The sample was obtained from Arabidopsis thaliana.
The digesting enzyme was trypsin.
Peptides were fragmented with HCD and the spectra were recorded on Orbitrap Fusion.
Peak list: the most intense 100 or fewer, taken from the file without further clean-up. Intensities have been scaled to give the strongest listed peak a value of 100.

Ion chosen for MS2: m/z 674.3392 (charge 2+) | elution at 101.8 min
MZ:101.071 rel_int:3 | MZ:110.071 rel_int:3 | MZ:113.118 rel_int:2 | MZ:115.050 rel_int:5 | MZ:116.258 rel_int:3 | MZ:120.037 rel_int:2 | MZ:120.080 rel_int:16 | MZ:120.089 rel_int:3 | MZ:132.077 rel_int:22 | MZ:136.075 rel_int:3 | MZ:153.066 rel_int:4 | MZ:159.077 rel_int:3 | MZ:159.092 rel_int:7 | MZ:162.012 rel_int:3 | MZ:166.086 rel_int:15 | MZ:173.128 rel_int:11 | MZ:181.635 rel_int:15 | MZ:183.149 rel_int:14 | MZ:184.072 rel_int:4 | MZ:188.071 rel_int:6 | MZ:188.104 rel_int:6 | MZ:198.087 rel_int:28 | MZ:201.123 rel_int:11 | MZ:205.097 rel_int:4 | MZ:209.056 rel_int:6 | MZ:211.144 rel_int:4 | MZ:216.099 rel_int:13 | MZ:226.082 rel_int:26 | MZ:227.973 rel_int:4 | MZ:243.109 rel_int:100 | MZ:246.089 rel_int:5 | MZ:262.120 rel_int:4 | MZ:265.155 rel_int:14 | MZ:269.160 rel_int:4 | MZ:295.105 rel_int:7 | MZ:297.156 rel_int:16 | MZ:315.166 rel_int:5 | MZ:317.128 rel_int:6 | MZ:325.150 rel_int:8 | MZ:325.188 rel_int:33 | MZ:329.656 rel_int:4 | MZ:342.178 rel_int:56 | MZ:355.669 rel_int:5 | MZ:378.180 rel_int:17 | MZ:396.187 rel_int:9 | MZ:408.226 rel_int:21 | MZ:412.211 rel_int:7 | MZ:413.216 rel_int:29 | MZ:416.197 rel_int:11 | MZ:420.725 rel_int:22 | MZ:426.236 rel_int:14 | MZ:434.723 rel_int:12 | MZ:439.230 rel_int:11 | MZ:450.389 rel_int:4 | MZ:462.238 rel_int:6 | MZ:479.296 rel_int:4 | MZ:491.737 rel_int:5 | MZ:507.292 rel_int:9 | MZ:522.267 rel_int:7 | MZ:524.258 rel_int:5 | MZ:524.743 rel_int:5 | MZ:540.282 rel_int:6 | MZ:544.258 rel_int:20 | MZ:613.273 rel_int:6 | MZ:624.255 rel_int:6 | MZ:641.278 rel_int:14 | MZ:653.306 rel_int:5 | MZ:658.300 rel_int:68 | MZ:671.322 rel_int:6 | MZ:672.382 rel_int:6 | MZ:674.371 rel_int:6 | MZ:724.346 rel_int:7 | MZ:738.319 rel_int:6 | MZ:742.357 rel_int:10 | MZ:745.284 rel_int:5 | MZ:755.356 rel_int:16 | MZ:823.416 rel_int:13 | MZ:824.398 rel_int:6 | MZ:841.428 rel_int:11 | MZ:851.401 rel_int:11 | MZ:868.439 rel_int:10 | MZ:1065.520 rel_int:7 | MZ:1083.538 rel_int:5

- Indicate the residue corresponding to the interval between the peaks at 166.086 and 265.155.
  The separation is 99.069, consistent with valine (V) at residue mass 99.068.

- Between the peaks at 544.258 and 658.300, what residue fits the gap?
  Observed 114.042, residue mass 114.043, matched to asparagine (N).

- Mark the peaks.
  y1 +F 166.086 | y2 +V 265.155 | b2 +NQ 243.109 | b3 +V 342.178 | b4 +A 413.216 | b5 +M 544.258 | b6 +N 658.300 | b7 +P 755.356 | b8 +I 868.439 | b10 +NT 1083.538 | y4-H2O 462.238 | y6-H2O 672.382 | b2-NH3 226.082 | b3-NH3 325.150 | b4-NH3 396.187 | b6-NH3 641.278 | b7-NH3 738.319 | b8-NH3 851.401 | b10-H2O 1065.520 | internal TV-CO 173.128 | internal PI-CO 183.149 | internal NT-CO 188.104 | internal NT-H2O 198.087 | internal TV 201.123 | internal PI 211.144 | internal NT 216.099 | internal NTV-H2O 297.156 | internal NTV 315.166 | internal AMN 317.128 | internal NPI 325.188 | internal VAMN 416.197 | internal PINT 426.236 | internal NPIN 439.230 | Q immonium 101.071 | F immonium 120.080

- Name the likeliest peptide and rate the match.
  NQVAMNPINTVF
Conf.: 0.99
Other candidates: none found

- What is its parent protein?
  Heat shock 70 kDa protein 3 (HSP70-3, O65719), residues 60 to 71.